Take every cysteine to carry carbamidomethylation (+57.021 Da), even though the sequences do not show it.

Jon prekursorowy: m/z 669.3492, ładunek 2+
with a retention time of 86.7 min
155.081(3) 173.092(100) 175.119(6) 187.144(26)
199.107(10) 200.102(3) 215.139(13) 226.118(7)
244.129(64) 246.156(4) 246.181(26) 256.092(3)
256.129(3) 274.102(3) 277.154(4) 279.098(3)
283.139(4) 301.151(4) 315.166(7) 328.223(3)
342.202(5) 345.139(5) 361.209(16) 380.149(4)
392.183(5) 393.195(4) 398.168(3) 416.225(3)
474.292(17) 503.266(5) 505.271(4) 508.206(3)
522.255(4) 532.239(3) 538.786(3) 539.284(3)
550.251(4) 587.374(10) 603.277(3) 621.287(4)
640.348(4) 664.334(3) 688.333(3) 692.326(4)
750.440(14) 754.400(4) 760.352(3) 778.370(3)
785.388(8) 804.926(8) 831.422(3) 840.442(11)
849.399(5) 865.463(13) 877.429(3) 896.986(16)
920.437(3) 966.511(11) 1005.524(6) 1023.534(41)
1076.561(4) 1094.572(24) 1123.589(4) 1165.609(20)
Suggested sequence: TAAAGTDYLLDVK (99%)
Theoretical neutral mass: 1336.6874 Da
Precursor error: -2.7 ppm
Matched intensity: 69%
Bonds covered: 10 of 12
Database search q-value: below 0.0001
Protein: Lipoprotein, putative (SPO3433, Q5LMX9)
Measured neutral mass: 1336.684 Da
Peak labels: y2 at 246.181, y3 at 361.209, y4 at 474.292, y5 at 587.374, y6 at 750.440, y7 at 865.463, y8 at 966.511, y9 at 1023.534, y10 at 1094.572, y11 at 1165.609, b2 at 173.092, b3 at 244.129, b4 at 315.166, y9-H2O at 1005.524, y9-H2O++ at 503.266, y10-H2O at 1076.561, y10-H2O++ at 538.786, b2-H2O at 155.081, b3-H2O at 226.118, internal AAG at 200.102, internal GTD-H2O at 256.092, internal GTD at 274.102, internal YL at 277.154, internal DY at 279.098, internal AAGT at 301.151, internal LLD at 342.202, internal AGTD at 345.139, internal DYL at 392.183, y10-H2O++ M+1 at 539.284

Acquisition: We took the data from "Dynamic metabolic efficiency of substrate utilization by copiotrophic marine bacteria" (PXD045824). The study's record names Alteromonas macleodii and Ruegeria pomeroyi DSS-3. Sample details: strain: DSS-3; material: cells; medium: acetate. For digestion, trypsin was used. Analysis was carried out on Orbitrap Fusion.